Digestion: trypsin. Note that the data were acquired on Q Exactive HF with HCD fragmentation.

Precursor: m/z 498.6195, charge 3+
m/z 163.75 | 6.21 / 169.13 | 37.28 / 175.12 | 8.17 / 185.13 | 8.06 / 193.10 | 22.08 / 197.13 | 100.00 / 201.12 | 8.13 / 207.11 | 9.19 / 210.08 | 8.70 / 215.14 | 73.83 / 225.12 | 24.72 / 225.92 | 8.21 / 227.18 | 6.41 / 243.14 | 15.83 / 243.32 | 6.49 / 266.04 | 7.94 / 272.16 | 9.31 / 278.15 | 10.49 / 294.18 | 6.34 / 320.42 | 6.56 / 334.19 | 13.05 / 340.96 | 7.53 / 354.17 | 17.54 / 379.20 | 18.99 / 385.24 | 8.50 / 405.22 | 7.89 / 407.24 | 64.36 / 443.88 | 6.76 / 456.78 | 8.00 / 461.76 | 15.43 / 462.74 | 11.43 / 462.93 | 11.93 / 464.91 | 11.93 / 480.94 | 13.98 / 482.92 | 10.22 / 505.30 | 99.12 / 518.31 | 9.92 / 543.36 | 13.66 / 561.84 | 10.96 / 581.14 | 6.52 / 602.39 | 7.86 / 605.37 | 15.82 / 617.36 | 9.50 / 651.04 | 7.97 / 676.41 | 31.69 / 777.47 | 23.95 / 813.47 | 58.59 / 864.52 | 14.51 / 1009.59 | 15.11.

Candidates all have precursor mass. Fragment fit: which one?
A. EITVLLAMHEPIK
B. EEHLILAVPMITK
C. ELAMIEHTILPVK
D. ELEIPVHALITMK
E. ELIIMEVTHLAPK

Chosen: D (ELEIPVHALITMK). Matches (b and y ions) = 1 for A, 0 for B, 1 for C, 11 for D and 1 for E.

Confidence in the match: near certain, 99%
Fragment assignments:
169.13,internal PV-CO
185.13,internal AL
197.13,internal PV
215.14,a(2)
225.12,b(2)-H2O
227.18,internal LI
243.14,b(2)
278.15,y(2)
294.18,y(5)-H2O++
334.19,internal PVH
354.17,b(3)-H2O
379.20,y(3)
407.24,y(7)++
456.78,y(8)++
505.30,y(9)++
518.31,internal PVHAL
561.84,y(10)++
605.37,y(5)
617.36,y(11)-H2O++
676.41,y(6)
813.47,y(7)
1009.59,y(9)